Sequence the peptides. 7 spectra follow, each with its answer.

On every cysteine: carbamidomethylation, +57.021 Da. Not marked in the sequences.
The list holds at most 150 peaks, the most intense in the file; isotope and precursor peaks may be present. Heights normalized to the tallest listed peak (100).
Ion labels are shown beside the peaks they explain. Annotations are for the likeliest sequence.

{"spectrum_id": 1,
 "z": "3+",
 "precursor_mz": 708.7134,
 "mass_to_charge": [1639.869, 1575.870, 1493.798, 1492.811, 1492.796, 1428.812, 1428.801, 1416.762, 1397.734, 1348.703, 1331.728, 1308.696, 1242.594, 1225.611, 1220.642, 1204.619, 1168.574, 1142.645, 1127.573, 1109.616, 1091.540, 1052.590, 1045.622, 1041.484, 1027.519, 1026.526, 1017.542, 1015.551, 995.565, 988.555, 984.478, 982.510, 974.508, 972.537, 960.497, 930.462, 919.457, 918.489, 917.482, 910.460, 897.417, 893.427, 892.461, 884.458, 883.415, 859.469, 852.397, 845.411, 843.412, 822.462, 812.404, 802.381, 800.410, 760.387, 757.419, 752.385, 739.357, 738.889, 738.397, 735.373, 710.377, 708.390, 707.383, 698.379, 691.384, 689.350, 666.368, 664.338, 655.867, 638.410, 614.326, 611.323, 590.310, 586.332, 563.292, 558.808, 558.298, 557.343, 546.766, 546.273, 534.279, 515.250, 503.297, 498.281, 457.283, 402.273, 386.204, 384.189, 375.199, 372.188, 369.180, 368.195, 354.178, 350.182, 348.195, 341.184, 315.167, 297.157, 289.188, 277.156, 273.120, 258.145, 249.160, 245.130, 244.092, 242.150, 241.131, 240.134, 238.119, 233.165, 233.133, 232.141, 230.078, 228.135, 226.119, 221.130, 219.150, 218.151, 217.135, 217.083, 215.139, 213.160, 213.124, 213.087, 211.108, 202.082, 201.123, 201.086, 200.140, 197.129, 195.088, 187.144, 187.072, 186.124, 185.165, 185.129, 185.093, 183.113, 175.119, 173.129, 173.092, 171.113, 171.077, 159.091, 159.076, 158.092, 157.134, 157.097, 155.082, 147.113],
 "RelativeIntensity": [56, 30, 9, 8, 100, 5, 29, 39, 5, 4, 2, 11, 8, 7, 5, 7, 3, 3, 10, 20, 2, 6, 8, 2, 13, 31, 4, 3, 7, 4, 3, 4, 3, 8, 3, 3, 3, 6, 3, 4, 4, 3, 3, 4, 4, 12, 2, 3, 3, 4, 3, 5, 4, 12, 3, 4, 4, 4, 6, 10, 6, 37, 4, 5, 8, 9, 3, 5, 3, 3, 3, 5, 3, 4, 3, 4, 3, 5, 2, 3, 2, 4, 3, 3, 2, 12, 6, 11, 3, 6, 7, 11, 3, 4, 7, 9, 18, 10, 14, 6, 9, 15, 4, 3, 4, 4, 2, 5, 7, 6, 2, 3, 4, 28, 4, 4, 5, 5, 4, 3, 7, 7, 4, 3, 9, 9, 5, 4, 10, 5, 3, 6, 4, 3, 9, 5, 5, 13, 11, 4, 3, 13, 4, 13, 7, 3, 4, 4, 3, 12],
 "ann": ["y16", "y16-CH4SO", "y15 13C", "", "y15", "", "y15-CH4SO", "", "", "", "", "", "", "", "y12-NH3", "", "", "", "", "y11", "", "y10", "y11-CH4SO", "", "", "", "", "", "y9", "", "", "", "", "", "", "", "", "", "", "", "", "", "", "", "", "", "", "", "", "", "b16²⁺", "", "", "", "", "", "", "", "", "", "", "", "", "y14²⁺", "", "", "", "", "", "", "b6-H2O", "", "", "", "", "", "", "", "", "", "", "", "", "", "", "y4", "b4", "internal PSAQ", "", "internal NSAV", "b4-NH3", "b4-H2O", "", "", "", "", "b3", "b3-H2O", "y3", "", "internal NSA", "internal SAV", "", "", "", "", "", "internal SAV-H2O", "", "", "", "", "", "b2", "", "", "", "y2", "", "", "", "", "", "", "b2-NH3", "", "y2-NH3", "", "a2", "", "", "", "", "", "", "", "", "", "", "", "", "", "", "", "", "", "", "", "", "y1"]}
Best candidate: LNSAVFPSAQGGPLM[+15.9949]HVIAAK, probability 99%
Cleavages seen: 14 of 20; Stretches of unproven order: L1-N2, S8-Q10, P13-H16

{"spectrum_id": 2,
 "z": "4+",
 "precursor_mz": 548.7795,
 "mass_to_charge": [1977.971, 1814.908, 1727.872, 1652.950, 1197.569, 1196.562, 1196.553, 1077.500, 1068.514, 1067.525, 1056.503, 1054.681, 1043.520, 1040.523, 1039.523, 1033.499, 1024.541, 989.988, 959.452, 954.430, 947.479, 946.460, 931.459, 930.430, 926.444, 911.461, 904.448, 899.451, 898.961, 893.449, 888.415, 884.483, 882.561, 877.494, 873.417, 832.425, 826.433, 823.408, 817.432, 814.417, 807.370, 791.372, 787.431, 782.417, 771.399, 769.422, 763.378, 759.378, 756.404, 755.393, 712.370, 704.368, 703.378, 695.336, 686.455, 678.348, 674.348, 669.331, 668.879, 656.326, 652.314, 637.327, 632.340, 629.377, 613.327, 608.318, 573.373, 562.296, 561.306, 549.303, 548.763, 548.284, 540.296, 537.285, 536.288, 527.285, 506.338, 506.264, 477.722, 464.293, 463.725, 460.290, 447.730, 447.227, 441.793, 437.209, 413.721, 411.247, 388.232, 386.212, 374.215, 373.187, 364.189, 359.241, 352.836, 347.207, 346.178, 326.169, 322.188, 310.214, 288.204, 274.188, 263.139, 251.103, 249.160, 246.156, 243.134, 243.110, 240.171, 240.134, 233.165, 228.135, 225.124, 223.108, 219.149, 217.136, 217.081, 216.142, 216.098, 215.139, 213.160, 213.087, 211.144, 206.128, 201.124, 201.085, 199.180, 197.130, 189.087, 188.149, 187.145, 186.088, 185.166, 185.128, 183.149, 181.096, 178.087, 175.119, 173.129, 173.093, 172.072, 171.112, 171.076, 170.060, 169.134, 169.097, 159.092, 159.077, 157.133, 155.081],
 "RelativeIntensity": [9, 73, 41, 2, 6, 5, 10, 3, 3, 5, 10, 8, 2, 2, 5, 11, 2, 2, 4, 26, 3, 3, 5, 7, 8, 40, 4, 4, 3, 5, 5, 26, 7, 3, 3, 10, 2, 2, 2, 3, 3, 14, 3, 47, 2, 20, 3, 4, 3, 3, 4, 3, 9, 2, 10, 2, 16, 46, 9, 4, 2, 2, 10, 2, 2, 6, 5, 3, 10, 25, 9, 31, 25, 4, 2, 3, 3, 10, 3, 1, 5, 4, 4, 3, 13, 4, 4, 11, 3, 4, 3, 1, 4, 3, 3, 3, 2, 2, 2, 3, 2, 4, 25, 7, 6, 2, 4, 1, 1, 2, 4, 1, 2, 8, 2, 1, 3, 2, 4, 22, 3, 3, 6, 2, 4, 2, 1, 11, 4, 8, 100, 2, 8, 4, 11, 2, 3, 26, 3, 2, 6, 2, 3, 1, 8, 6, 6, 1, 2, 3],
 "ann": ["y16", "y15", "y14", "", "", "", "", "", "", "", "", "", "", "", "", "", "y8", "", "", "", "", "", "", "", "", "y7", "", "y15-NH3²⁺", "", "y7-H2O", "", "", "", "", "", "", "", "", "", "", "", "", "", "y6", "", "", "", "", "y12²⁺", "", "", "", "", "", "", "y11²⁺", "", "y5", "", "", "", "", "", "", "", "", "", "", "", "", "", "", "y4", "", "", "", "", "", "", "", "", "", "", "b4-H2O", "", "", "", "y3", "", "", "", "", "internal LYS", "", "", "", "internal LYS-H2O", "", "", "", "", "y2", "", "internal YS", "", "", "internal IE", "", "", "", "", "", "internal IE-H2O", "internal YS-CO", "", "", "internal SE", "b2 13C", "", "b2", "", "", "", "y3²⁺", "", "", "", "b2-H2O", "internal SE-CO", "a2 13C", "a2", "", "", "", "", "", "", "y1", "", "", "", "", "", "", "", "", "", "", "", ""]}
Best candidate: TLYSSERPSFIELEEHVR, probability 99%
Cleavages seen: 13 of 17; Stretches of unproven order: T1-L2, S5-E6, P8-F10

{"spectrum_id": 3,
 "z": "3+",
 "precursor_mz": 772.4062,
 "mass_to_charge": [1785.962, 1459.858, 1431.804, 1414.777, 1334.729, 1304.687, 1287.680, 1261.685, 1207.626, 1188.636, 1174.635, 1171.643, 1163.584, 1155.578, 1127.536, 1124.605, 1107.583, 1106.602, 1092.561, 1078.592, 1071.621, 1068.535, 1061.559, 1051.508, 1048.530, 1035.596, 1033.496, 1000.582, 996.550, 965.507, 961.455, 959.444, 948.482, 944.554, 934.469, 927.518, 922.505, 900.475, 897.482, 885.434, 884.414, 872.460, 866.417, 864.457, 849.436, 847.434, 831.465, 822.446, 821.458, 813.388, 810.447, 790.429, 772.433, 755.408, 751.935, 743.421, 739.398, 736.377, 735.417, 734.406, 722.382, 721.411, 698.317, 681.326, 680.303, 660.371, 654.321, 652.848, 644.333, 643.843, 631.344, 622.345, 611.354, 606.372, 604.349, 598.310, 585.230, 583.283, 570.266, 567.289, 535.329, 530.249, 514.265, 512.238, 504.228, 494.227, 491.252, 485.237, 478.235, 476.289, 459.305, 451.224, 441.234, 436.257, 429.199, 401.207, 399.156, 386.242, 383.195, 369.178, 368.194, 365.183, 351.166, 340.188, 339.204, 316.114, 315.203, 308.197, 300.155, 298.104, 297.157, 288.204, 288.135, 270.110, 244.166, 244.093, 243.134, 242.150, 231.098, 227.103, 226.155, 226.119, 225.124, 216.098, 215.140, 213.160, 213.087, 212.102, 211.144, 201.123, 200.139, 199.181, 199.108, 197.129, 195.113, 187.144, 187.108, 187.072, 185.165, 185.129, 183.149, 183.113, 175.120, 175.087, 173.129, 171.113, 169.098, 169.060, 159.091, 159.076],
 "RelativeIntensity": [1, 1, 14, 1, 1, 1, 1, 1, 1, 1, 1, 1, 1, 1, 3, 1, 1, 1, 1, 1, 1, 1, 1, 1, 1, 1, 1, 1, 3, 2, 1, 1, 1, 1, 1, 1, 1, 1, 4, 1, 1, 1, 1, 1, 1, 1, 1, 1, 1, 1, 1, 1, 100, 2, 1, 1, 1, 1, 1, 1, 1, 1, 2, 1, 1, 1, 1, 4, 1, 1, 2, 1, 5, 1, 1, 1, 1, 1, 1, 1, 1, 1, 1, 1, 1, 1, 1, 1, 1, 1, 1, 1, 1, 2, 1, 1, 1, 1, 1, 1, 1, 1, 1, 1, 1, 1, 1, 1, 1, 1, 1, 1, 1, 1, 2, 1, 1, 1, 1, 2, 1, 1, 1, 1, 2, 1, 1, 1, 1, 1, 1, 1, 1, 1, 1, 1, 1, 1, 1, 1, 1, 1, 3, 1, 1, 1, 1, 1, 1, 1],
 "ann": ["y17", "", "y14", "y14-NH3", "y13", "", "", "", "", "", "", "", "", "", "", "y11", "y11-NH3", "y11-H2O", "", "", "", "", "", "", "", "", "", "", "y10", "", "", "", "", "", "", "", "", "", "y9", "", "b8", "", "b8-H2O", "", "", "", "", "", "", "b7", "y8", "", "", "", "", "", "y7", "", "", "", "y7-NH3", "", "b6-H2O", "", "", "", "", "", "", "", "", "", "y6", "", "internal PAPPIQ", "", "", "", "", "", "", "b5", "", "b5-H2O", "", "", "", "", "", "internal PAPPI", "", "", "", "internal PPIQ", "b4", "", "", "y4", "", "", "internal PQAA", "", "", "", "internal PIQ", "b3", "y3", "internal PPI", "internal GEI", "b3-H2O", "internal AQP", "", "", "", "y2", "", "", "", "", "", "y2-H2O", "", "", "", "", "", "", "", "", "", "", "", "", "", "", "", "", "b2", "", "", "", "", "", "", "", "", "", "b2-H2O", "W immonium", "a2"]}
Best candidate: EGEITWPAPPIQVSAQPQAAPK, probability 99%
Cleavages seen: 16 of 21; Stretches of unproven order: E1-G2, W6-P7, P10-I11, P17-Q18, P21-K22

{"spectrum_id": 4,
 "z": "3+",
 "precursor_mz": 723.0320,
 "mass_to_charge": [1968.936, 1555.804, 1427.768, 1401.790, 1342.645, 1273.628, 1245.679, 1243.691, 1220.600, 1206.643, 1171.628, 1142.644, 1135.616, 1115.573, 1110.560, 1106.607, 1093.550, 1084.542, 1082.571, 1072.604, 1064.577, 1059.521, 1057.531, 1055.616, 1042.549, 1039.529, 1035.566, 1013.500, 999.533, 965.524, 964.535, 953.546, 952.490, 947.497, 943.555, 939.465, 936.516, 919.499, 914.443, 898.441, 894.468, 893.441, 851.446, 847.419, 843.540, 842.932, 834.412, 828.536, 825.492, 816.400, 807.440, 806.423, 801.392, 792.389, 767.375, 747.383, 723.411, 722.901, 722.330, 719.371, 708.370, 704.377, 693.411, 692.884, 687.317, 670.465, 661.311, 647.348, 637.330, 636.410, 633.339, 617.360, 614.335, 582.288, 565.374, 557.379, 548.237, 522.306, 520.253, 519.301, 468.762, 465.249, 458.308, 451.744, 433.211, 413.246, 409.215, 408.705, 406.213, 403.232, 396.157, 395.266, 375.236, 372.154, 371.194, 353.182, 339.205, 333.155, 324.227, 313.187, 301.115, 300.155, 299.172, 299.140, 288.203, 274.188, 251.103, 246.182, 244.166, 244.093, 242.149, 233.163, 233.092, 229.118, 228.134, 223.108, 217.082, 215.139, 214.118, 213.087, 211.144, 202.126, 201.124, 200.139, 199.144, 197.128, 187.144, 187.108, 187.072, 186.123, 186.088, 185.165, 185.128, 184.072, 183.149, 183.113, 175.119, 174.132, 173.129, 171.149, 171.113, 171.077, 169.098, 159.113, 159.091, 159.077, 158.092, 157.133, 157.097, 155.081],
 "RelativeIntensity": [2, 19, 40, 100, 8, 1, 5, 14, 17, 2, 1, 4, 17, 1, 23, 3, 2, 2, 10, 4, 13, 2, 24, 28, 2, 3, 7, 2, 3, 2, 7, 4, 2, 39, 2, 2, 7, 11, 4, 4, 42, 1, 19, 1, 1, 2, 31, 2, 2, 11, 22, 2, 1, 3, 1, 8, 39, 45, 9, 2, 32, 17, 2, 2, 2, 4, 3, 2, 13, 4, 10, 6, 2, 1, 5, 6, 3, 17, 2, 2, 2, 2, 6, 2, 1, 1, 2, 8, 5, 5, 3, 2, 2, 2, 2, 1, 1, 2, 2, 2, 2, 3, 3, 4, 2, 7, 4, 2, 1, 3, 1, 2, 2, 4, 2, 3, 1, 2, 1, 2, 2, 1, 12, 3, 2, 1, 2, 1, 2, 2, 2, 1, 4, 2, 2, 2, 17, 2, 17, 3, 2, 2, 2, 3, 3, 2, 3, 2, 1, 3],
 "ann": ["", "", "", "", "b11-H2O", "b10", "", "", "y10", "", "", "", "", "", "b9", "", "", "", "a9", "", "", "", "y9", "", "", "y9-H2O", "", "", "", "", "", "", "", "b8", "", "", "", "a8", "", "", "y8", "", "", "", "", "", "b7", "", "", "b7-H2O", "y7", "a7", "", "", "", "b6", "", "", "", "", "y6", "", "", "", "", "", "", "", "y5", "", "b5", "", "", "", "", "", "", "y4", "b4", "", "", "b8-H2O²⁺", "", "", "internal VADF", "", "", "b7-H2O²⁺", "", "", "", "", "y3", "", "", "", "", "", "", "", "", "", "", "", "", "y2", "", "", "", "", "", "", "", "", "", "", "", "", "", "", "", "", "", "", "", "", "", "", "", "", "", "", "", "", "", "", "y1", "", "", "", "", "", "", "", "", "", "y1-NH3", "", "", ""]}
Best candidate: RDFTINSLYYSVADFTVR, probability 99%
Cleavages seen: 14 of 17; Stretches of unproven order: R1-T4

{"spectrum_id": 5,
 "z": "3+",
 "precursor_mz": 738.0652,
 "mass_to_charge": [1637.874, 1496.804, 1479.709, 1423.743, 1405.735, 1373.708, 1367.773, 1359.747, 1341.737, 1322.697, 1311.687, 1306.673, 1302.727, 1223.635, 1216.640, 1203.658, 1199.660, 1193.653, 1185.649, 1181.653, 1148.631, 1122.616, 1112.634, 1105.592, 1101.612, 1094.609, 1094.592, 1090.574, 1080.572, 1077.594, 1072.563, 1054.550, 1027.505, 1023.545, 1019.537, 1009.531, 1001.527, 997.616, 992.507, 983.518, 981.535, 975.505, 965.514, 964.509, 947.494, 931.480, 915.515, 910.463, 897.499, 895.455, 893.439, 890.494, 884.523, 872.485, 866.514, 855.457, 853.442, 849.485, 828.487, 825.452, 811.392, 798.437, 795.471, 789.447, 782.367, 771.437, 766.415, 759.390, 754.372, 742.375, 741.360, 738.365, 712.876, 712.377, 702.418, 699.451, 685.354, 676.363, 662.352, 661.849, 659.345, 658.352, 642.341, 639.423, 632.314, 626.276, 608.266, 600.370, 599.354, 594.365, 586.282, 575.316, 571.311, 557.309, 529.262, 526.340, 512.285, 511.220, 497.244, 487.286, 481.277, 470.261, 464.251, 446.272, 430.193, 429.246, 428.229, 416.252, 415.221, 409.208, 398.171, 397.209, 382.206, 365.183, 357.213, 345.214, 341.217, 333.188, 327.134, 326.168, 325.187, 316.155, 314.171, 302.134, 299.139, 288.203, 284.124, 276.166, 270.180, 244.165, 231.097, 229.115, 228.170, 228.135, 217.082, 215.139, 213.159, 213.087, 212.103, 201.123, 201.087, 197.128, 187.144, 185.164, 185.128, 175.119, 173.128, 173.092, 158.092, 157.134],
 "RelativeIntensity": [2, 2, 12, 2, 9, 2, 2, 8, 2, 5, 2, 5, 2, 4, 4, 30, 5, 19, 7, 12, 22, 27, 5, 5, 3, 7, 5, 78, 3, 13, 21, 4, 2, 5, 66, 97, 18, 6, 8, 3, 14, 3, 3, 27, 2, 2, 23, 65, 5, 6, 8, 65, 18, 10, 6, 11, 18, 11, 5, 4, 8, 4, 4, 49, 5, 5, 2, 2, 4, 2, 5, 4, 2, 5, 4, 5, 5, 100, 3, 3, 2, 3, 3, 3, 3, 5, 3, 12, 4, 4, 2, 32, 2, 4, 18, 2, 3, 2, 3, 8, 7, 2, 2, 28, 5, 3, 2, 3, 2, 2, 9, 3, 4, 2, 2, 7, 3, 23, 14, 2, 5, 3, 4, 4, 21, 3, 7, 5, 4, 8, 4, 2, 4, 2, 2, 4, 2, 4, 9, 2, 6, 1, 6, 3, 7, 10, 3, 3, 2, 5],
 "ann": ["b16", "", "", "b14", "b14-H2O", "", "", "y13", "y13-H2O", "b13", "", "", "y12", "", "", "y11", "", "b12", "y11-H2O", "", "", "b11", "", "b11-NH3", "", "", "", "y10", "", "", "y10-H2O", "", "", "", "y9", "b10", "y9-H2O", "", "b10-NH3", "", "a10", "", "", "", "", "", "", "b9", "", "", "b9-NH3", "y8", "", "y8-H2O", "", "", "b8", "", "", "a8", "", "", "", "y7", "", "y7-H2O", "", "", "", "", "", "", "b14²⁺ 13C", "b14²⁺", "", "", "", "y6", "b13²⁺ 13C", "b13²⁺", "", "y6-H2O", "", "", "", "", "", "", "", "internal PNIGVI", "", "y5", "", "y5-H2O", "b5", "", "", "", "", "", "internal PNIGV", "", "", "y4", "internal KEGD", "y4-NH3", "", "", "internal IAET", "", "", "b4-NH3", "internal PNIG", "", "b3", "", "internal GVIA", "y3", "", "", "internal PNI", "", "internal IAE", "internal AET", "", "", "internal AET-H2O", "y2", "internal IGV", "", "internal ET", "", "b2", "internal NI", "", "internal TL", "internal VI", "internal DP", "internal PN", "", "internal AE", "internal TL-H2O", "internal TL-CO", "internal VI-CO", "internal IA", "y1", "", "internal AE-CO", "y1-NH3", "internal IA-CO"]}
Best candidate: VKEGDPNIGVIAETLTELGTR, probability 99%
Cleavages seen: 16 of 20; Stretches of unproven order: V1-K2, G4-D5, P6-I8

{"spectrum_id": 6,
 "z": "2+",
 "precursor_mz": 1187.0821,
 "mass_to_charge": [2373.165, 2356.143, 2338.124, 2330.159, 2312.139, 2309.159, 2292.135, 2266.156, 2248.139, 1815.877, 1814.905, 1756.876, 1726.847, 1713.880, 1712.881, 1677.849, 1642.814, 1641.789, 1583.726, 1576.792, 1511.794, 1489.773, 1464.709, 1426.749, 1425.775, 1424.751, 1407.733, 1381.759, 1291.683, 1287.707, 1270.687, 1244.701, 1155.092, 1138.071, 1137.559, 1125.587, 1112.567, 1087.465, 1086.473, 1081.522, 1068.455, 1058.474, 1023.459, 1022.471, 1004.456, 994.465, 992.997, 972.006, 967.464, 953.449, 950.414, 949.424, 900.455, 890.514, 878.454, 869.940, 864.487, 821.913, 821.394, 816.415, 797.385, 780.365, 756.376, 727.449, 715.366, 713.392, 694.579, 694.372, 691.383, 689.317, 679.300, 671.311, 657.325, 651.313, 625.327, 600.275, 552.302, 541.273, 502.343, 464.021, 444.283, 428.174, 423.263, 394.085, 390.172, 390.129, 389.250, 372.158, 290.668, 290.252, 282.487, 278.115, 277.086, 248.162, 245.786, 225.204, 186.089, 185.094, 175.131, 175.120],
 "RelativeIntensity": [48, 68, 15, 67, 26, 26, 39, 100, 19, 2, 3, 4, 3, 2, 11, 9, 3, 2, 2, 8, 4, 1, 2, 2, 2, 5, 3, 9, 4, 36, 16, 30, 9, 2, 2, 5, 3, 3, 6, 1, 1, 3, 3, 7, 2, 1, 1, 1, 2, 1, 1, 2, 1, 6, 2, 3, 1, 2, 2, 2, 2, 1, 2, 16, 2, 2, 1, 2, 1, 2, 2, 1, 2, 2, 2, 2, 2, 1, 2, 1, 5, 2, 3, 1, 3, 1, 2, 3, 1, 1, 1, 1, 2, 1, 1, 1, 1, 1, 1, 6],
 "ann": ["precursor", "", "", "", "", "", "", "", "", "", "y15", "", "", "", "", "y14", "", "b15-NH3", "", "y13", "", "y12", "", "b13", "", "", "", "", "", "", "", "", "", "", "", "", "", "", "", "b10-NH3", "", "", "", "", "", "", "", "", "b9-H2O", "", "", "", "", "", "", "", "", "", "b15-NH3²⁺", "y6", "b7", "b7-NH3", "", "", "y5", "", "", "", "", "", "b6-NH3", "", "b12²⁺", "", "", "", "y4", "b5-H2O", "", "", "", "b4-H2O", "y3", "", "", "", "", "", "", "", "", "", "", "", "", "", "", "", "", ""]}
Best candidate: QTTDLHTSTLSQLMTYEYLK, probability 90%
Cleavages seen: 10 of 19; Stretches of unproven order: Q1-L5, T9-Q12, Y18-K20

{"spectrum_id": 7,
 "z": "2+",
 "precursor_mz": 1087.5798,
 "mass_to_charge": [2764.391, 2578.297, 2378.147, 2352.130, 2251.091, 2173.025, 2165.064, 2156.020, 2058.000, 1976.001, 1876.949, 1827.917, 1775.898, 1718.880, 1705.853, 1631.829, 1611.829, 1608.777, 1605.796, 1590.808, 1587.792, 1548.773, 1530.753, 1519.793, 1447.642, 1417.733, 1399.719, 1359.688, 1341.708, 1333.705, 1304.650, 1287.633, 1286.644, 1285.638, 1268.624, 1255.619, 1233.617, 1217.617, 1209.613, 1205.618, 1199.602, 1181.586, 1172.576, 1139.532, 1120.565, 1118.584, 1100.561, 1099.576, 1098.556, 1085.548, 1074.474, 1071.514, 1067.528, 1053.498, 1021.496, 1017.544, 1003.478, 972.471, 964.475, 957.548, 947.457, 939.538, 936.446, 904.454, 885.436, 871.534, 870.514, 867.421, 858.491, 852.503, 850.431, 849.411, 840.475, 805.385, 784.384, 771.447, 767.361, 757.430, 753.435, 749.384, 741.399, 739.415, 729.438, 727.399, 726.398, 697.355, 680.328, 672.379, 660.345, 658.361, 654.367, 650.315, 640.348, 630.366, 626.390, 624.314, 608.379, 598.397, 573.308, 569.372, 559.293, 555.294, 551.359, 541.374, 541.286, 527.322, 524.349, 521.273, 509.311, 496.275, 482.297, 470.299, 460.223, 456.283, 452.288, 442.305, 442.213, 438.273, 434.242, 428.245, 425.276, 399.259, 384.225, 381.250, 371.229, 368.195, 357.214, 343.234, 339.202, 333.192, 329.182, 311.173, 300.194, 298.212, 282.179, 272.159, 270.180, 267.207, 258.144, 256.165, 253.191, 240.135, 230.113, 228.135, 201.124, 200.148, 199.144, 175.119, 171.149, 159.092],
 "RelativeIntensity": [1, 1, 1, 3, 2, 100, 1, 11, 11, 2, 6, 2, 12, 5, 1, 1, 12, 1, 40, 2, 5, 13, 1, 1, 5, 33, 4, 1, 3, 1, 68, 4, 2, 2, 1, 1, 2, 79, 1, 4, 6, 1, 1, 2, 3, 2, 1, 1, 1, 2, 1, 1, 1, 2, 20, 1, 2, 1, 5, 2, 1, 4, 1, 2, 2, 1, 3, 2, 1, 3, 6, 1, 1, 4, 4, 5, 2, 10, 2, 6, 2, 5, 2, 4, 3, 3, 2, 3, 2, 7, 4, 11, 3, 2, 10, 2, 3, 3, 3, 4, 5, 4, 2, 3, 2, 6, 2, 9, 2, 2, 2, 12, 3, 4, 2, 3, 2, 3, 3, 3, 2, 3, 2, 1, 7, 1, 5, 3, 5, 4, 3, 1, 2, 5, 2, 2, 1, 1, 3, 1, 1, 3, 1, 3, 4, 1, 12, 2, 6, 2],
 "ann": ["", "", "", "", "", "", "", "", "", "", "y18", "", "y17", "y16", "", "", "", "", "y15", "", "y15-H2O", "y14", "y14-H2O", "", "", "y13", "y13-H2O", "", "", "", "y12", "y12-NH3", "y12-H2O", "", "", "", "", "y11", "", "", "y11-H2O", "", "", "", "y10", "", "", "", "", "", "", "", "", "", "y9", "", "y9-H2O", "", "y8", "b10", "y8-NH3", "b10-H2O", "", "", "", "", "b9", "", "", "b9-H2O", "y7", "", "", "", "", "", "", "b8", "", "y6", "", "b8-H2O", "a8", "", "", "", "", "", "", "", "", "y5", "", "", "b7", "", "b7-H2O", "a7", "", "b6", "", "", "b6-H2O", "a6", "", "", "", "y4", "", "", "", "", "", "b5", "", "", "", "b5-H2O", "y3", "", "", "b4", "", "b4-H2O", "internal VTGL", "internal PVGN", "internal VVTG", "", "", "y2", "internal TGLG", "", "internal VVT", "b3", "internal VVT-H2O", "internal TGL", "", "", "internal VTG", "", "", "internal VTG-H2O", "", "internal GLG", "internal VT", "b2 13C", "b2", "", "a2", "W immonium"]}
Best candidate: VVVTGLGMLSPVGNTVESTWK, probability 99%
Cleavages seen: 18 of 20; Stretches of unproven order: W20-K21

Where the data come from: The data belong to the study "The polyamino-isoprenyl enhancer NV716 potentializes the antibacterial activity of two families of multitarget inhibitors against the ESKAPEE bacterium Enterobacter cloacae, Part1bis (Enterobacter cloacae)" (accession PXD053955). Sample source (organism): Enterobacter cloacae. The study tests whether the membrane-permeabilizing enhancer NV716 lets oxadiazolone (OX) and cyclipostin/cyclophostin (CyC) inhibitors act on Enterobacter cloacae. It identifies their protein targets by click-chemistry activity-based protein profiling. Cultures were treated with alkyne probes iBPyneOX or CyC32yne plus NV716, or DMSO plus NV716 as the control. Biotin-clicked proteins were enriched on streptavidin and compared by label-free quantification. The proteins were cleaved with trypsin. The data come from Q Exactive Plus. The software merged each recognised isotope cluster into one peak at charge 1.